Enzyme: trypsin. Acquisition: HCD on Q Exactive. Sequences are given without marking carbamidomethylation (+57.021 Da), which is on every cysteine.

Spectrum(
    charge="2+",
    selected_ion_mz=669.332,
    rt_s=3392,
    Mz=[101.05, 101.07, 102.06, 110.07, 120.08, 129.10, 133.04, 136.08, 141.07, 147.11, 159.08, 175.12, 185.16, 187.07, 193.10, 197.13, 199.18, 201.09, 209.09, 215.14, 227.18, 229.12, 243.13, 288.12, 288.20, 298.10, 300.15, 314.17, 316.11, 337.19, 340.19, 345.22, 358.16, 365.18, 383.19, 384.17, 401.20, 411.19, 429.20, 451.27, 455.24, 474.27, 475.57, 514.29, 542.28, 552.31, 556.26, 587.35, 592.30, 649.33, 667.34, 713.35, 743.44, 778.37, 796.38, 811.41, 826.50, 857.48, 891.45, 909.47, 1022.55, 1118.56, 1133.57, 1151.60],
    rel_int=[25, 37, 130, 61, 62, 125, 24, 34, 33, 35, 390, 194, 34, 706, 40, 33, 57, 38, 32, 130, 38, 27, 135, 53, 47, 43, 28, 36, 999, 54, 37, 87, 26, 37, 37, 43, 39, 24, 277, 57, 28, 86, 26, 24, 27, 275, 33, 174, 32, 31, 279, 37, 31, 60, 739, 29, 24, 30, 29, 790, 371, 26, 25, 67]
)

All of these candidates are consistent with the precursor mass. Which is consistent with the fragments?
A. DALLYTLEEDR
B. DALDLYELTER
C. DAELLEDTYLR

C, which is DAELLEDTYLR. The matched b and y ions number 4 for A, 4 for B and 14 for C.

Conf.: almost certain, 99%
Fragment ions: 102.06 = immonium E, 136.08 = immonium Y, 159.08 = a2, 175.12 = y1, 187.07 = b2, 199.18 = int(LL-CO), 201.09 = int(AE), 215.14 = int(EL-CO), 227.18 = int(LL), 243.13 = int(EL), 288.12 = a3, 288.20 = y2, 298.10 = b3-H2O, 314.17 = int(AEL), 316.11 = b3, 358.16 = int(LED), 401.20 = a4, 411.19 = b4-H2O, 429.20 = b4, 451.27 = y3, 455.24 = y7^2, 514.29 = a5, 542.28 = b5, 552.31 = y4, 649.33 = y5-H2O, 667.34 = y5, 778.37 = y6-H2O, 796.38 = y6, 891.45 = y7-H2O, 909.47 = y7, 1022.55 = y8, 1151.60 = y9